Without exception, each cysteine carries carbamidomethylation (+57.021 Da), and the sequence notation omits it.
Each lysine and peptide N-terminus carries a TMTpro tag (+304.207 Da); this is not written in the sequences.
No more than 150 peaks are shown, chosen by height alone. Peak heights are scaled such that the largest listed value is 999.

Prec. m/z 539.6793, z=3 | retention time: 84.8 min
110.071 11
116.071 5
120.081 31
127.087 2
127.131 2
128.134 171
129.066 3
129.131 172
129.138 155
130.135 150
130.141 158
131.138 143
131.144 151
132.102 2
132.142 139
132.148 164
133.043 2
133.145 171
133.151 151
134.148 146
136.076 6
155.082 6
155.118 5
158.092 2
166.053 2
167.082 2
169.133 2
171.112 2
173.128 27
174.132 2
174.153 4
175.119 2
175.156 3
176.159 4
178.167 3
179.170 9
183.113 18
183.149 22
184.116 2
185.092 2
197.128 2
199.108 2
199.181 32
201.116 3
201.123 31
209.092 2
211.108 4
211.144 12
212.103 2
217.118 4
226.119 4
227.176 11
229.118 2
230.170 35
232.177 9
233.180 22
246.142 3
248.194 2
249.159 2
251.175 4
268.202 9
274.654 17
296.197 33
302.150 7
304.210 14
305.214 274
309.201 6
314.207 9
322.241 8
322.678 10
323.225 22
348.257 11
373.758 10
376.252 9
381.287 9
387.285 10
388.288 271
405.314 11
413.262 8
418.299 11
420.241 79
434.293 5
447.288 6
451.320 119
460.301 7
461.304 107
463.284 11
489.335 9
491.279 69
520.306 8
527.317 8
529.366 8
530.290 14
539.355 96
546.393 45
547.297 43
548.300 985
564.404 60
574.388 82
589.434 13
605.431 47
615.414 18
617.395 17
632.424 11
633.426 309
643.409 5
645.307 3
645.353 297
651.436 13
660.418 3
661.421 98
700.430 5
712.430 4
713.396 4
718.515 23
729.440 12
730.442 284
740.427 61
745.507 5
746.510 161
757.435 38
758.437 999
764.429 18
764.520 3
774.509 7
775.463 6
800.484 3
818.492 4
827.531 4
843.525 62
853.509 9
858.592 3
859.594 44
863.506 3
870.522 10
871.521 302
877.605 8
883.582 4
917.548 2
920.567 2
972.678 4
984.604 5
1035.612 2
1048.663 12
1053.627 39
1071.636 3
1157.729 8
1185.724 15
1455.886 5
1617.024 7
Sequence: DAGPLLIS(-h2o)LK (very likely)
Modifications: dehydration on S8
Calculated mass: 1616.0158 Da
Mass error: +0.2 ppm
Backbone bonds with an ion: 9 of 9
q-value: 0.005
Protein: Coronin-1A (Coro1a, Q91ZN1)
Fragment ions: 127.087 int(GP-CO) | 127.131 tag reporter | 128.134 tag reporter | 129.066 int(AG) | 129.131 tag reporter | 129.138 tag reporter | 130.135 tag reporter | 130.141 tag reporter | 131.138 tag reporter | 131.144 tag reporter | 132.142 tag reporter | 132.148 tag reporter | 133.145 tag reporter | 133.151 tag reporter | 134.148 tag reporter | 155.082 int(GP) | 155.118 int(IS(-h2o)-CO) | 183.113 int(IS(-h2o)) | 183.149 int(PL-CO) | 184.116 int(IS(-h2o))+i | 199.181 int(LL-CO) | 211.144 int(PL) | 226.119 int(AGP) | 227.176 int(LL) | 296.197 int(LIS(-h2o)) | 305.214 intact tag | 373.758 y4^2 | 420.241 b1 | 434.293 y1-NH3 | 451.320 y1 | 463.284 a2 | 491.279 b2 | 520.306 a3 | 530.290 b3-H2O | 546.393 y2-H2O | 548.300 b3 | 564.404 y2 | 615.414 y3-H2O | 633.426 y3 | 645.353 b4 | 730.442 a5 | 740.427 b5-H2O | 746.510 y4 | 758.437 b5 | 843.525 a6 | 853.509 b6-H2O | 859.594 y5 | 871.521 b6 | 972.678 y6 | 984.604 b7 | 1035.612 b8-H2O | 1053.627 b8 | 1617.024 parent

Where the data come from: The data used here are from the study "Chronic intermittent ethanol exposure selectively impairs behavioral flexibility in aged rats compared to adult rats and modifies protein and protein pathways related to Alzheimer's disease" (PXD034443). The specimen is from Rattus norvegicus. The proteins had been digested by trypsin. The instrument in this experiment was Q Exactive HF.